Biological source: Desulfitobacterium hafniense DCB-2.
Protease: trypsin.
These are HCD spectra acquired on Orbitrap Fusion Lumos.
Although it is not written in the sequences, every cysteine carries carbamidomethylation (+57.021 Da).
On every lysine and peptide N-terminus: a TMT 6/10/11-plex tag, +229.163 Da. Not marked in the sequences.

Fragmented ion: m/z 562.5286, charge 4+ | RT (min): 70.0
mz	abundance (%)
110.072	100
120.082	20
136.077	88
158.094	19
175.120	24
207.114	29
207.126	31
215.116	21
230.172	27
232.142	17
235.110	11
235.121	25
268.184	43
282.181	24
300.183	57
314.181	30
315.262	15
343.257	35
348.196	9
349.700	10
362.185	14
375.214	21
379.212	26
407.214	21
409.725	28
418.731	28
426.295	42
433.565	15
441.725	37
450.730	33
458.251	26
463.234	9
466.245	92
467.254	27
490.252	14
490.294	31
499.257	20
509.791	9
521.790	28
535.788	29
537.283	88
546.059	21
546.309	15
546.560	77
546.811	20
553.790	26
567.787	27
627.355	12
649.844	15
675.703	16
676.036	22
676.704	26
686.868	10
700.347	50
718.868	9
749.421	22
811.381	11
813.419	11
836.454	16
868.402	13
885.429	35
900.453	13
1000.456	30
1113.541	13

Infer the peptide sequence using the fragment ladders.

Precursor record: m/z 562.5286 | charge 4+ | neutral mass 2246.085 Da.

y ladder as read from the C-terminus, with water plus a proton (19.018) as the base:
y1 175.120: +156.102 = R
y2 232.142: +57.022 = G
y3 379.212: +147.070 = F
y4 466.245: +87.033 = S
y5 537.283: +71.038 = A
y6 700.347: +163.064 = Y
y8 885.429: +185.082 = a gap consistent with A + N, or G + Q
y9 1000.456: +115.027 = D
y10 1113.541: +113.085 = L/I
Final y -> MH+: 1133.55 = a stretch of undetermined residues

b-ion ladder, read starting at the N-terminus, from a single proton (1.007):
b1 343.257: +342.250 = L/I with the terminal +229.16
b2 490.294: +147.037 = M(+15.99)
b3 627.355: +137.061 = H
b? 813.419: +186.064 = a gap consistent with W, or A + D, or E + G
b? 900.453: +87.034 = S

b 900.453 plus y 1113.541 differs from the neutral mass plus two protons by 234.11 = a gap consistent with A + Y, or F + S, or H + P

So far the sequence reads LM(ox)H[186.064 Da]S[234.11 Da]LD[185.082 Da]YASFGR, with masses in place of the unread parts. Mass does not tell L from I, so L stands for either.

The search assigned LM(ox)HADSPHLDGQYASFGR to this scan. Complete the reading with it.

Gap 186.064 -> AD (186.064)
Gap 234.11 -> PH (234.112)
Gap 185.082 -> GQ (185.080)
Peptide mass: 2246.074 Da (calculated).

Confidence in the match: 99%
Ion assignments: {"imm(H)": 110.072, "imm(F)": 120.082, "imm(Y)": 136.077, "y1-NH3": 158.094, "y1": 175.120, "int(YA-CO)": 207.114, "int(PH-CO)": 207.126, "y2-NH3": 215.116, "intact tag": 230.172, "y2": 232.142, "int(YA)": 235.110, "int(PH)": 235.121, "b3(2+)": 314.181, "a1": 315.262, "b1": 343.257, "b4(2+)": 349.700, "y3-NH3": 362.185, "y3": 379.212, "b5(2+)": 407.214, "b2-CH4SO": 426.295, "b6-H2O(2+)": 441.725, "b6(2+)": 450.730, "int(PHLD)": 463.234, "y4": 466.245, "b7-H2O(2+)": 490.252, "b2": 490.294, "b7(2+)": 499.257, "y5": 537.283, "b8(2+)": 567.787, "b3": 627.355, "y6": 700.347, "b5-CH4SO": 749.421, "y7-NH3": 811.381, "b5": 813.419, "b6-CH4SO": 836.454, "y8-NH3": 868.402, "y8": 885.429, "b6": 900.453, "y9": 1000.456, "y10": 1113.541}